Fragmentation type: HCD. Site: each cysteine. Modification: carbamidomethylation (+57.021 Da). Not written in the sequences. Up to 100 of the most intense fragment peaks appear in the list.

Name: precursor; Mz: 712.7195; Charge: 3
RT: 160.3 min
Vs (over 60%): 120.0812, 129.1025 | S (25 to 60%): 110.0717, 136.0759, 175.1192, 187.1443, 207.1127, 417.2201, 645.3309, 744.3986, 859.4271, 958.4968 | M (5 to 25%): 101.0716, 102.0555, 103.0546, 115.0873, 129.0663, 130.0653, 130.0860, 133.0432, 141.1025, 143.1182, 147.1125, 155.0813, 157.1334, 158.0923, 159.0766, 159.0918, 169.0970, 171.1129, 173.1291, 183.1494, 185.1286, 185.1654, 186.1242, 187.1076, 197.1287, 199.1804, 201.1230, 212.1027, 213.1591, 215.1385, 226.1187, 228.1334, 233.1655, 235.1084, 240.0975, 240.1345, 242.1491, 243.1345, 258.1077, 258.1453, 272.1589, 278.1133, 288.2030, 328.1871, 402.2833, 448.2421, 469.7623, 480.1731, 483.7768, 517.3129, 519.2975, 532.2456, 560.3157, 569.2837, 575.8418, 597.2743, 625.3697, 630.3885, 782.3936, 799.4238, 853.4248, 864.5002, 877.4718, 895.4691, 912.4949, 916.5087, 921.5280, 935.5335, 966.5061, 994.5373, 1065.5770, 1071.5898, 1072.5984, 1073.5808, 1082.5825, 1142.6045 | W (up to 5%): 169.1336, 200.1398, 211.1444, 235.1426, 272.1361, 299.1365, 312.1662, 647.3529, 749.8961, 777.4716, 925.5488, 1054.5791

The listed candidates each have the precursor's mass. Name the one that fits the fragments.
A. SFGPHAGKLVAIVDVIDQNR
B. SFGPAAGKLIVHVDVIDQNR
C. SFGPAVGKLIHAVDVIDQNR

The answer is A.

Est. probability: 0.90
Assignments: 175.1192 (y(1)) | 417.2201 (y(3)) | 532.2456 (y(4)) | 645.3309 (y(5)) | 744.3986 (y(6)) | 859.4271 (y(7)) | 958.4968 (y(8)) | 1071.5898 (y(9)) | 1142.6045 (y(10)) | 235.1084 (b(2)) | 597.2743 (b(6)) | 782.3936 (b(8)) | 895.4691 (b(9)) | 448.2421 (b(9)^2) | 994.5373 (b(10)) | 1065.5770 (b(11)) | 158.0923 (y(1)-NH3) | 272.1361 (y(2)-NH3) | 877.4718 (b(9)-H2O) | 207.1127 (a(2)) | 569.2837 (a(6)) | 328.1871 (int(IVD)) | 101.0716 (imm. Q) | 110.0717 (imm. H) | 120.0812 (imm. F) | 1072.5984 (y(9) 13C)